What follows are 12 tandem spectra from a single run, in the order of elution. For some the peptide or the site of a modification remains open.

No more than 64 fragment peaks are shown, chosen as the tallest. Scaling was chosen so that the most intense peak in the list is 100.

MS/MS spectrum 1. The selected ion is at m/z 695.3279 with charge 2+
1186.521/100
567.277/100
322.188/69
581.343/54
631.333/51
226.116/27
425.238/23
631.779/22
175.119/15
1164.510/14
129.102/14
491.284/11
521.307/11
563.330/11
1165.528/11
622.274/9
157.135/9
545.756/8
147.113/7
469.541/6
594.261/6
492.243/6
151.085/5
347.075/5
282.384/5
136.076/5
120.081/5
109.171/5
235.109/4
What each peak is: no ion series assigned
Leading candidate: unknown
Observed mass: 1388.641 Da

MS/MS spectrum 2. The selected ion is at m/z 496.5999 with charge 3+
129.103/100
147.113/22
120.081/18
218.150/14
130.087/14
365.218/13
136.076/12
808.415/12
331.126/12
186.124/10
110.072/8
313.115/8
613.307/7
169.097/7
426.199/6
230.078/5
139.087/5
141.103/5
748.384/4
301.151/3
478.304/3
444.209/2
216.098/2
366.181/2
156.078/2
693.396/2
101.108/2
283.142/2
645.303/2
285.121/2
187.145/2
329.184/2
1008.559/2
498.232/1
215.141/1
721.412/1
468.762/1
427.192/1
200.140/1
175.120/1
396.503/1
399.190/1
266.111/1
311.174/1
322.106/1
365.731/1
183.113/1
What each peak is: no ion series assigned
Leading candidate: no reliable match
Observed mass: 1486.778 Da
A peptide near this m/z would explain some peaks: GKDNTLFAK/2 at m/z 497.27, with y1+ 147.113, b2+ 186.124, y2+ 218.150, b3+ 301.151, y3+ 365.218, y4+ 478.304, y6+ 693.396, y7+ 808.415

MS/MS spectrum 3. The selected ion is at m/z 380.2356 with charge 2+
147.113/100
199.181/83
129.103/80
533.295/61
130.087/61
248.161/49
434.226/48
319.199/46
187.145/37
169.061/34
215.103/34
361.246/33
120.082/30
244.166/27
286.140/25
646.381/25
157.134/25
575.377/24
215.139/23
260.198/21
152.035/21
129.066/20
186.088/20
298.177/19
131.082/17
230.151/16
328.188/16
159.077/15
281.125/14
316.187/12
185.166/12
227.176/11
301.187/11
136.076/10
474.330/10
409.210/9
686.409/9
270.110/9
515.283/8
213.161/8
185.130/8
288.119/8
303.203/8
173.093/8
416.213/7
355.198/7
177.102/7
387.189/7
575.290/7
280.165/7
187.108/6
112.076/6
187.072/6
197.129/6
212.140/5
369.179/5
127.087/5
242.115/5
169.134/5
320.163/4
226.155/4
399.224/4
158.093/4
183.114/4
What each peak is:
y1+ +K: 147.113
y2+ +T: 248.161
y3+ +A: 319.199
y4+ +D: 434.226
y5+ +V: 533.295
y6+ +I: 646.381
b2+ +II: 227.176
y1-H2O+: 129.103
y1-NH3+: 130.087
y2-H2O+: 230.151
y3-H2O+: 301.187
y4-H2O+: 416.213
y5-H2O+: 515.283
a2+: 199.181
internal-DA-CO: 159.077
internal-AT: 173.093
internal-IV-CO: 185.166
internal-DA: 187.072
internal-VD-CO: 187.108
internal-IV: 213.161
internal-VD: 215.103
internal-DAT-H2O: 270.110
internal-VDA: 286.140
internal-DAT: 288.119
internal-IVD: 328.188
internal-VDAT: 387.189
internal-IVDA: 399.224
Leading candidate: IIVDATK - highly likely
Mods: none; Molecular formula: C34H62N8O11; Mass error: +3.7 ppm; Intensity explained: 60%; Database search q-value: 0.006; Source protein: 1-phosphofructokinase (fruK, A0A0B7GSE7); Residues: 159-165; Observed mass: 758.457 Da

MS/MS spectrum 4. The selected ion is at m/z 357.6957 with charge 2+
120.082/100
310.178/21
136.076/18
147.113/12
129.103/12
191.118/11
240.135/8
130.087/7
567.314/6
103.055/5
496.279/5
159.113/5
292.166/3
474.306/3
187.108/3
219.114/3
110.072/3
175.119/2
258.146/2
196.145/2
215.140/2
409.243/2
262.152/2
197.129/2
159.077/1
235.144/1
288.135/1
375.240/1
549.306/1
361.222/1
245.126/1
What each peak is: no ion series assigned
Leading candidate: no confident match
Observed mass: 713.377 Da

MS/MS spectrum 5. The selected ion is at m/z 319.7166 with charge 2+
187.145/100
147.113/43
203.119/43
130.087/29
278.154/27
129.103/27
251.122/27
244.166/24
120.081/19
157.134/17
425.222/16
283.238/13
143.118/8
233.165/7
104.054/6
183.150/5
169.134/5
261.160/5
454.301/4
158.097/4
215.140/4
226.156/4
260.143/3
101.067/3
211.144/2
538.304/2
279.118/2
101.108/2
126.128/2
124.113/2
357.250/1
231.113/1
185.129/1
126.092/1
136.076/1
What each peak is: no ion series assigned
Leading candidate: no confident match
Observed mass: 637.419 Da

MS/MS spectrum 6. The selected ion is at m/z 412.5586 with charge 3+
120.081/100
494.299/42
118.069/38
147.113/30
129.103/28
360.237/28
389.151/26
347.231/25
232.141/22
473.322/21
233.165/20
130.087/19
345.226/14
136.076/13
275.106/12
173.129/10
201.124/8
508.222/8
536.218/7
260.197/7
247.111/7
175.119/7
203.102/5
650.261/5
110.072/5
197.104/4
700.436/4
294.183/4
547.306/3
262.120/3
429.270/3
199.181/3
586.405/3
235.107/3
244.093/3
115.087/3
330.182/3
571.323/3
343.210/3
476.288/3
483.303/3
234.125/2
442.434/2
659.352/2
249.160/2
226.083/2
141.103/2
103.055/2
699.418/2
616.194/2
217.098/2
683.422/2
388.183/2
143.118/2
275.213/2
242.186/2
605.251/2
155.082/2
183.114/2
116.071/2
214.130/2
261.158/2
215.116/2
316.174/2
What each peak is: no ion series assigned
Leading candidate: no confident match
Observed mass: 1234.654 Da

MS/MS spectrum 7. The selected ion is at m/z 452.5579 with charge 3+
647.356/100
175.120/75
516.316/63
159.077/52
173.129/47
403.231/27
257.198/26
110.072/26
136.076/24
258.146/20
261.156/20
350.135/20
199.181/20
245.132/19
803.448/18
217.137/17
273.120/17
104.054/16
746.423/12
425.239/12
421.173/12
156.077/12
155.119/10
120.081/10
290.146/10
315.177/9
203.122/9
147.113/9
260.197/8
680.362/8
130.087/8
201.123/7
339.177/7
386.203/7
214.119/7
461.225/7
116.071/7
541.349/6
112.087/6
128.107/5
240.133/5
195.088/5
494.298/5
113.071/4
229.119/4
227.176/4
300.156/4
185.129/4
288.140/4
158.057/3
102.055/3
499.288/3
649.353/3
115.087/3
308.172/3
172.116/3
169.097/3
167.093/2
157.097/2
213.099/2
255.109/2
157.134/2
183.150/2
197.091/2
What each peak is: no ion series assigned
Leading candidate: not identified
Observed mass: 1354.652 Da
A peptide near this m/z would explain some peaks: TGVMLIDR/2 at m/z 452.75, with b2+ 159.077, y1+ 175.120, b3+ 258.146, y2+ 290.146, y3+ 403.231, y4+ 516.316, y5+ 647.356, y6+ 746.423, y7+ 803.448

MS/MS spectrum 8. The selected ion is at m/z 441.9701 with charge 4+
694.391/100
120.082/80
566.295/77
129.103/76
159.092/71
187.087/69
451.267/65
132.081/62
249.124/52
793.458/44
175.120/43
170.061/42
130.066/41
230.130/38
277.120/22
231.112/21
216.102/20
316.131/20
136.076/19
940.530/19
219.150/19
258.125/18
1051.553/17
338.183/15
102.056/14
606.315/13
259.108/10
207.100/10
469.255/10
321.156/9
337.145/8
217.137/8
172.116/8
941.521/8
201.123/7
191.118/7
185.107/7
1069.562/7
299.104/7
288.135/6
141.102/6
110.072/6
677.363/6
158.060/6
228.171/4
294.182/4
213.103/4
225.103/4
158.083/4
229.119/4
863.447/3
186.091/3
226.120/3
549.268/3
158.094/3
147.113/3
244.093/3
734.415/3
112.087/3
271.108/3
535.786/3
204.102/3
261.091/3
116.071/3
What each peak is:
y1+ +R: 175.120
y3+ +FF: 469.255
y4+ +H: 606.315
y5+ +K: 734.415
y6+ +E: 863.447
y1-NH3+: 158.094
a2+: 217.137
immonium E: 102.056
immonium H: 110.072
immonium R-NH3: 112.087
immonium F: 120.082
immonium W: 159.092
Leading candidate: MLWNEEVEKHFFR - more likely than not
Observed mass: 1763.851 Da
Probably mixed in: AWEFVKDLYR/3 at m/z 442.90, with b2+ 258.125, y2+ 338.183, y3+ 451.267, y4+ 566.295, y5+ 694.391, y6+ 793.458, y7+ 940.530, y8+ 1069.562

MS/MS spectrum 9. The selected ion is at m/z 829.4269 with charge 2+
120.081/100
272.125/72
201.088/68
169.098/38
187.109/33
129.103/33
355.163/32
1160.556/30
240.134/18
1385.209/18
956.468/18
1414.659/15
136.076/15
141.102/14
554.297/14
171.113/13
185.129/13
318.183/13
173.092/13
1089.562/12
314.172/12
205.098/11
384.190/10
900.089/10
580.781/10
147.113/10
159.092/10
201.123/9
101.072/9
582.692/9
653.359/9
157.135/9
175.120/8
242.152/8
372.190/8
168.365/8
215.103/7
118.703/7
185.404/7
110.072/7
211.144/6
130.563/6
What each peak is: no ion series assigned
Leading candidate: none found
Observed mass: 1656.839 Da

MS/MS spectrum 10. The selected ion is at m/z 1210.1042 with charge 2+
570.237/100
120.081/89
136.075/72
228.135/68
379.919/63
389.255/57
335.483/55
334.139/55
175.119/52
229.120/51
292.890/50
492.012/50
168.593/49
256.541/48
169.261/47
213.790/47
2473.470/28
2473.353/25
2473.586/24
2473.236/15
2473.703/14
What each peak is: no ion series assigned
Leading candidate: not identified
Observed mass: 2418.194 Da

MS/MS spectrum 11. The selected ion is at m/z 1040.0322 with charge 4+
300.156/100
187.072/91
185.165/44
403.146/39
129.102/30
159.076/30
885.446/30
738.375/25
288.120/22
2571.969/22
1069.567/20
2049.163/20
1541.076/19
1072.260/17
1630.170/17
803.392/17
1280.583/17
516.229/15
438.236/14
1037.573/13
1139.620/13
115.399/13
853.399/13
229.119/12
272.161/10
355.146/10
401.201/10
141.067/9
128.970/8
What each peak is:
y4+: 438.236
y7+ +GKD: 738.375
y8+ +F: 885.446
y10+ +AI: 1069.567
b2+ +GE: 187.072
b3+ +L: 300.156
y1-H2O+: 129.102
a2+: 159.076
a3+: 272.161
internal-VE: 229.119
internal-TDA: 288.120
internal-TDAL: 401.201
internal-DTDA: 403.146
Leading candidate: GELVDTDALVEALESGKVYGAGIDTLDNEIAIFGKDFSGK - about even
Observed mass: 4156.100 Da

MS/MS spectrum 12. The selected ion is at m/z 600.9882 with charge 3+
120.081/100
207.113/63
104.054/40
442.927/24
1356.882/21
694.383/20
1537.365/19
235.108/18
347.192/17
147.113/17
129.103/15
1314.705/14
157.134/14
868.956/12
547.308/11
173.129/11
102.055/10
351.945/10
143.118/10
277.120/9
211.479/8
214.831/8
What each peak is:
y1+ +K: 147.113
y3+ +AE: 347.192
y5+ +SI: 547.308
y6+ +F: 694.383
b2+ +SF: 235.108
y1-H2O+: 129.103
a2+: 207.113
internal-FE: 277.120
immonium E: 102.055
immonium F: 120.081
Leading candidate: SFFEAIGIELFSIAEK - highly likely
Mods: none; Molecular formula: C86H129N17O25; Mass error: +4.6 ppm; Intensity explained: 60%; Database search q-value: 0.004; Observed mass: 1799.943 Da

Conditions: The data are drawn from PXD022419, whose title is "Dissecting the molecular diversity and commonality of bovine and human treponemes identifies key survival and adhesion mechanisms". Conditions of this sample: material: cell pellet. Peptides were produced with trypsin as the protease. Instrument used: Q Exactive.